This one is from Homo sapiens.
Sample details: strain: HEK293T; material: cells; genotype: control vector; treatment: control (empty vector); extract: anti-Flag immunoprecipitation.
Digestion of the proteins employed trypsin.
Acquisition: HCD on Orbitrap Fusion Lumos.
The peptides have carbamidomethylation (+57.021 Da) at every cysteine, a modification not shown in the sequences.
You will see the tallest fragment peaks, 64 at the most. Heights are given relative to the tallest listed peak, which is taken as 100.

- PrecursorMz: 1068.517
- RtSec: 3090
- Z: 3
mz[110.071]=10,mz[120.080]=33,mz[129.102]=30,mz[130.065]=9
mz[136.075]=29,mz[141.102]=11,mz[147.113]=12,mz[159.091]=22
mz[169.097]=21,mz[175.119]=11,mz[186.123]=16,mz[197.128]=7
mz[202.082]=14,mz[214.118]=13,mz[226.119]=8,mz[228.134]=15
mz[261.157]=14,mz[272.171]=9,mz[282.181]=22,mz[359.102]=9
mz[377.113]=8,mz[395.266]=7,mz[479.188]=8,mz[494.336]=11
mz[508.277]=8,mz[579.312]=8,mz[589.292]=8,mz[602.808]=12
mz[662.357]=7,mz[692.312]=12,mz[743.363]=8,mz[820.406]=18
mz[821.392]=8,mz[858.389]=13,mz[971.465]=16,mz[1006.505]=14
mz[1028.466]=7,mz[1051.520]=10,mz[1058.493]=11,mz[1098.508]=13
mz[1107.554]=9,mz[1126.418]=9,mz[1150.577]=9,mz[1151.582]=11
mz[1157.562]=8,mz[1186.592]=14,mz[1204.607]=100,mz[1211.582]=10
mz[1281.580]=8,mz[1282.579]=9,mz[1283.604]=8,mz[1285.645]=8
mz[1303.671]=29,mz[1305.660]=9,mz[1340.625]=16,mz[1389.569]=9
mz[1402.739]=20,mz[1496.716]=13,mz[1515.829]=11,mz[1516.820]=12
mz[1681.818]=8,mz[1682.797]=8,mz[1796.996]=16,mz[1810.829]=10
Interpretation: INSNYEFCDTYPAIIVVPTSVKDDDLSK - 90%
Formula: C142H219N33O49S; Theoretical neutral mass: 3202.5380 Da; Species: Homo sapiens; Precursor neutral mass: 3202.529 Da
Peak assignments: 147.11 y1 | 692.31 y6 | 820.41 y7 | 1006.51 y9 | 1107.55 y10 | 1204.61 y11 | 602.81 y11++ | 1303.67 y12 | 1402.74 y13 | 1515.83 y14 | 1797.00 y17 | 228.13 b2 | 129.10 y1-H2O | 1186.59 y11-H2O | 1126.42 b9-NH3 | 141.10 int. PA-CO | 169.10 int. PA | 197.13 int. VP | 202.08 int. NS | 282.18 int. PAI | 359.10 int. CDT-H2O | 377.11 int. CDT | 395.27 int. PAII | 479.19 int. NSNY | 494.34 int. PAIIV | 120.08 immonium F | 136.08 immonium Y | 1516.82 y14 M+1